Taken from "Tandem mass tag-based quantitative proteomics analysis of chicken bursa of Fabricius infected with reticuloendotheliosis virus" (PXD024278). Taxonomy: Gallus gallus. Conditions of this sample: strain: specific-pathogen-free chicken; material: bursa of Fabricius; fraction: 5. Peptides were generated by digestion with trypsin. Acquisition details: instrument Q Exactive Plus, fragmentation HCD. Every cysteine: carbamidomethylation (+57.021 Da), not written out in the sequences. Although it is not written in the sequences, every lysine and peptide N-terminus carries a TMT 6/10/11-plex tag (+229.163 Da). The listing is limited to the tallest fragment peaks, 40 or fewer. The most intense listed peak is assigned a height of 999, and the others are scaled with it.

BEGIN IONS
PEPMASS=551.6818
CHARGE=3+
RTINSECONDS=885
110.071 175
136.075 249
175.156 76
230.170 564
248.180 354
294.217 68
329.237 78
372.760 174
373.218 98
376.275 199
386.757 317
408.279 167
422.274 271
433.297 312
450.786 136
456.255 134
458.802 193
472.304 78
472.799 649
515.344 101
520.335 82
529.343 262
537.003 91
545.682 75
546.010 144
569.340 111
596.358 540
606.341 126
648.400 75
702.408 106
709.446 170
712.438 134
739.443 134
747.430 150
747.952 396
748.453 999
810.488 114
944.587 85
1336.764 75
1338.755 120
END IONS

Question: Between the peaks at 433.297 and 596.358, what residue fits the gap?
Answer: Gap 163.061: tyrosine (Y), residue mass 163.063.

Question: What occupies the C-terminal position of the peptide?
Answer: Lysine, written K.

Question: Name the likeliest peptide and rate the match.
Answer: KGQATIYGK
Confidence: confident, 99%

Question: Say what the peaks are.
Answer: imm. Y 136.075 | cleaved tag 230.170 | b1++ 294.217 | y1 376.275 | b3++ 386.757 | b4++ 422.274 | y2 433.297 | b5++ 472.799 | b6-H2O++ 520.335 | b6++ 529.343 | precursor-H2O+++ 545.682 | precursor-NH3+++ 546.010 | y3 596.358 | y4 709.446 | y5 810.488 | b5 944.587

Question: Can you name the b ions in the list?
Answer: b1, b3, b4, b5 and b6.

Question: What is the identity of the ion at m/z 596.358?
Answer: What appears at m/z 596.358 is y3, namely the last 3 residues (YGK), charge 1+.